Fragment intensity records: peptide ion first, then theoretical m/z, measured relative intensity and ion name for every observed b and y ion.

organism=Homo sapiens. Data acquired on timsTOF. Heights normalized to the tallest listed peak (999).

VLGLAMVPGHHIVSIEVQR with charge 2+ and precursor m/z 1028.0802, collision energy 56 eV
270.181	495	b3
303.178	598	y2
383.265	504	b4
454.302	943	b5
585.343	999	b6
644.373	514	y5
684.411	756	b7
731.405	570	y6
781.464	448	b8
830.473	495	y7
943.557	290	y8
1080.616	252	y9
1371.749	112	y12

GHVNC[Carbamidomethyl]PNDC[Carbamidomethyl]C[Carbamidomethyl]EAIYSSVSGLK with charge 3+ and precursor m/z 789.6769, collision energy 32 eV
420.727	356	y8^2
527.695	582	b9^2
568.230	426	b5
590.351	625	y6
672.232	791	b11^2
677.383	799	y7
707.750	782	b12^2
779.325	417	b7
840.446	999	y8
894.352	87	b8
900.401	842	y16^2
953.530	243	y9
1024.567	704	y10
1214.414	556	b10

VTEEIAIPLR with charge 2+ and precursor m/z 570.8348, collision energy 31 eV
385.256	544	y3
459.209	641	b4
498.340	999	y4
569.377	682	y5
572.293	349	b5
682.461	219	y6
811.504	520	y7
940.546	959	y8
966.551	455	b9
1041.594	544	y9

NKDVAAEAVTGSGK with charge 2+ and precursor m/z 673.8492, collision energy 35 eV
204.134	366	y2
291.166	241	y3
348.188	409	y4
358.172	586	b3
449.235	719	y5
457.241	461	b4
528.278	293	b5
548.304	344	y6
599.315	474	b6
619.341	521	y7
728.357	331	b7
748.384	999	y8
799.394	310	b8
819.421	766	y9
890.458	530	y10
898.463	271	b9
989.526	461	y11
999.511	151	b10
1104.553	237	y12
1200.585	185	b13

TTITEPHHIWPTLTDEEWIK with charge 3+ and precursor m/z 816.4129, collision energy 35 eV
203.103	509	b2
316.187	306	b3
417.234	757	b4
446.276	344	y3
460.722	306	y7^2
515.769	422	b9^2
517.264	325	y8^2
546.277	398	b5
575.319	271	y4
608.809	664	b10^2
616.314	999	y10^2
643.330	242	b6
657.336	703	b11^2
704.361	247	y5
707.859	558	b12^2
709.354	320	y11^2
764.401	228	b13^2
765.896	344	y12^2
819.388	286	y6
834.425	446	y13^2
872.439	330	b15^2
902.954	500	y14^2
917.448	121	b8
920.436	863	y7
951.481	621	y15^2
1001.481	427	b17^2
1016.002	548	y16^2
1030.532	369	b9
1033.520	281	y8
1066.526	975	y17^2
1123.068	519	y18^2
1134.568	291	y9
1151.063	228	b19^2
1173.592	262	y19^2
1216.611	306	b10
1231.620	383	y10
1417.700	320	y11

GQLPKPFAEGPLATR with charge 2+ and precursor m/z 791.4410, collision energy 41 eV
299.171	890	b3
557.341	363	y5
614.362	781	y6
743.405	963	y7
961.510	200	y9
1058.563	999	y10
1186.658	736	y11
1283.711	236	y12

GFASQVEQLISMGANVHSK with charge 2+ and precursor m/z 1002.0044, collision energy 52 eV
363.166	602	b4
371.204	484	y3
491.225	864	b5
584.315	143	y5
590.293	278	b6
712.374	579	y7
719.336	507	b7
843.414	896	y8
847.394	301	b8
930.446	999	y9
960.479	79	b9
1043.530	373	y10
1156.614	230	y11
1413.715	270	y13